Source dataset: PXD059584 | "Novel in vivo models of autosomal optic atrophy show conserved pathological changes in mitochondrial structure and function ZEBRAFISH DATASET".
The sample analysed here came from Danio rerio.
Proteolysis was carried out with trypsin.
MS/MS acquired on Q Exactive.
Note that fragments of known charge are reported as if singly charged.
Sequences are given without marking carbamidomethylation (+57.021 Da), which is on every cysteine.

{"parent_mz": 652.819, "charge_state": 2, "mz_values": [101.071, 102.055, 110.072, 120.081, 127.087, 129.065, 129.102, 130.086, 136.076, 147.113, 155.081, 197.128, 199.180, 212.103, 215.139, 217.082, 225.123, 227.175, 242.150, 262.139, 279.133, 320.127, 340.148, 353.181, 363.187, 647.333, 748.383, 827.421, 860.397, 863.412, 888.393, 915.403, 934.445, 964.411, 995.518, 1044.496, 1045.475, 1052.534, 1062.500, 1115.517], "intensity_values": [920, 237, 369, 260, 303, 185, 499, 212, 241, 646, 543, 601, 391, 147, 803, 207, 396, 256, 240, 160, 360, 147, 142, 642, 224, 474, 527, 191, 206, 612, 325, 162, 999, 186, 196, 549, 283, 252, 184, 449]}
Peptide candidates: {"ELQADTGNLTDK": "high"}
Modifications: none
Elemental formula: C53H89N15O23
Explained intensity: 60%
Neutral mass: 1303.623 Da
Order not fixed by the main ion series: E1-L2, G7-L9
Fragment matches:
- immonium Q, 101.071
- a1+, 102.055
- y1-H2O+, 129.102
- y1-NH3+, 130.086
- y1+, 147.113
- a2+, 215.139
- internal DT, 217.082
- b2-H2O+, 225.123
- internal LQ, 242.150
- y2+, 262.139
- b3-H2O+, 353.181
- y3+, 363.187
- y6+, 647.333
- y7+, 748.383
- y8+, 863.412
- y9+, 934.445
- y10-H2O+, 1044.496
- y10-NH3+, 1045.475
- y10+, 1062.500